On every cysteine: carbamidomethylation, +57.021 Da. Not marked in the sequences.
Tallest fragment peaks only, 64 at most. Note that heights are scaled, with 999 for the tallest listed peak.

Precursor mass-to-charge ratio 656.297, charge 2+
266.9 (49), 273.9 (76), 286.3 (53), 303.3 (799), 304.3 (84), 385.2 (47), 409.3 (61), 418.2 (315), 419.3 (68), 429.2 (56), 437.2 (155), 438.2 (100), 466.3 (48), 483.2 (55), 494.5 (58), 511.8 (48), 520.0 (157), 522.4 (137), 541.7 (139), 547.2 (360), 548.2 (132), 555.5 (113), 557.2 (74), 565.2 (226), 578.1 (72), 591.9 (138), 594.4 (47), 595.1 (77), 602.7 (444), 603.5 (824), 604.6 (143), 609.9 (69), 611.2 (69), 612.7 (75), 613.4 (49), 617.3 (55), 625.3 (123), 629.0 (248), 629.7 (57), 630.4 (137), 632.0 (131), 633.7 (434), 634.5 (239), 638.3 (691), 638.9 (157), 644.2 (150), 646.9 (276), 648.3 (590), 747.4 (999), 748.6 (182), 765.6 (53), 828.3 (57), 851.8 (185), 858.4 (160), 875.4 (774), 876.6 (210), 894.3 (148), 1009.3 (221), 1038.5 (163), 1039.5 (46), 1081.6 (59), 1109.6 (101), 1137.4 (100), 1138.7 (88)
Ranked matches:
1. SDAYQVTEDQR, confident, 99%
Mods: none | Chemical formula: C53H82N16O23 | Share of listed intensity explained: 49% | Bond coverage: 10 of 10 | Species: Trypanosoma brucei | Precursor neutral mass: 1310.579 Da
Ion assignments: b3 = 273.9, y2-17 = 286.3, y2 = 303.3, a4 = 409.3, y3 = 418.2, b4 = 437.2, y8^2+ = 520.0, y4 = 547.2, y9^2+ = 555.5, b5 = 565.2, y10^2+ = 612.7, y5 = 648.3, y6 = 747.4, b7 = 765.6, y7-17 = 858.4, y7 = 875.4, y7 isotope = 876.6, b8 = 894.3, b9 = 1009.3, y8 = 1038.5, y8 isotope = 1039.5, y9 = 1109.6, b10 = 1137.4

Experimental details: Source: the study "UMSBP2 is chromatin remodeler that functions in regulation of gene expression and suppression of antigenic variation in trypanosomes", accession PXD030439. The sample derives from Trypanosoma brucei. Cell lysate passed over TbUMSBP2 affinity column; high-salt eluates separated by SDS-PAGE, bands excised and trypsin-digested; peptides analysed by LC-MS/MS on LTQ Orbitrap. Conditions of this sample: material: cell lysate; treatment: affinity pull-down with TbUMSBP2 bait; extract: high-salt eluate, SDS-PAGE gel band, tryptic digest. Digestion protease: trypsin. Spectra were acquired by CID fragmentation; the instrument was LTQ Orbitrap. Fragment masses are of low resolution, good to about 0.5 m/z.